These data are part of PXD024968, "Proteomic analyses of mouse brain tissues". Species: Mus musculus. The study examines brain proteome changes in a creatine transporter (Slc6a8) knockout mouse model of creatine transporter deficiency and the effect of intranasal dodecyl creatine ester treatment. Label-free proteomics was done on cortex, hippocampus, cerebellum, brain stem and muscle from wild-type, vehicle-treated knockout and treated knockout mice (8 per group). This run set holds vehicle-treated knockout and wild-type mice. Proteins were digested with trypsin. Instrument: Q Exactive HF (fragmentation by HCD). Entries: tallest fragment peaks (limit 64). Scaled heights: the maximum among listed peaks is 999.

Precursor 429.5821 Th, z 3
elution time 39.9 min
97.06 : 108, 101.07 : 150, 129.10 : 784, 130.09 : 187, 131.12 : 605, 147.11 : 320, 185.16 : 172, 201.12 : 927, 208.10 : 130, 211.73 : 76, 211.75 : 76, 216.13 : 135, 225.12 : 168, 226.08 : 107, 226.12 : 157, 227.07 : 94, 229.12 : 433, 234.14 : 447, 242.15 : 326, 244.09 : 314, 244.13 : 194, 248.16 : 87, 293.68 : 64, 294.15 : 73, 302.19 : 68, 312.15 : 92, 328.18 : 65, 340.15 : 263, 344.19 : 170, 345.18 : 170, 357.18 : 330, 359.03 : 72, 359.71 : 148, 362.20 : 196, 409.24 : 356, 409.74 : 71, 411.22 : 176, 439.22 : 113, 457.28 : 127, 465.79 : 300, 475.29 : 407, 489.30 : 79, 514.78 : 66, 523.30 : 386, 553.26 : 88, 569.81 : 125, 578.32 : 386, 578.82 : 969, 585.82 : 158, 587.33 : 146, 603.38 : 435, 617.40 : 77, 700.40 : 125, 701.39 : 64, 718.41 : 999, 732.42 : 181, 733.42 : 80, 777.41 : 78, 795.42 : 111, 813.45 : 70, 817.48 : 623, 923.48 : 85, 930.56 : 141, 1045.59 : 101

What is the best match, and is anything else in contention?
LQDLVDKLQSK (0.99)

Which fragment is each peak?
y1 = 147.11, y2 = 234.14, y3 = 362.20, y4 = 475.29, y5 = 603.38, y5²⁺ = 302.19, y6 = 718.41, y6²⁺ = 359.71, y7 = 817.48, y7²⁺ = 409.24, y8 = 930.56, y8²⁺ = 465.79, y9 = 1045.59, y9²⁺ = 523.30, y10²⁺ = 587.33, b2 = 242.15, b3 = 357.18, y1-H2O = 129.10, y1-NH3 = 130.09, y2-H2O = 216.13, y3-H2O = 344.19, y3-NH3 = 345.18, y4-H2O = 457.28, y5-NH3²⁺ = 293.68, y6-H2O = 700.40, y6-NH3 = 701.39, y9-NH3²⁺ = 514.78, y10-H2O²⁺ = 578.32, y10-NH3²⁺ = 578.82, b2-NH3 = 225.12, b3-NH3 = 340.15, b7-NH3 = 795.42, internal-DL-CO = 201.12, internal-DL = 229.12, internal-QD = 244.09, immonium Q = 101.07

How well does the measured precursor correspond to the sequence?
Theoretical m/z 429.5820; mass error +0.2 ppm.

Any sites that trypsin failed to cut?
The enzyme failed to cut after K7, giving a count of 1.

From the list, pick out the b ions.
b2 and b3.

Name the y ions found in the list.
y1, y2, y3, y4, y5, y6, y7, y8, y9 and y10.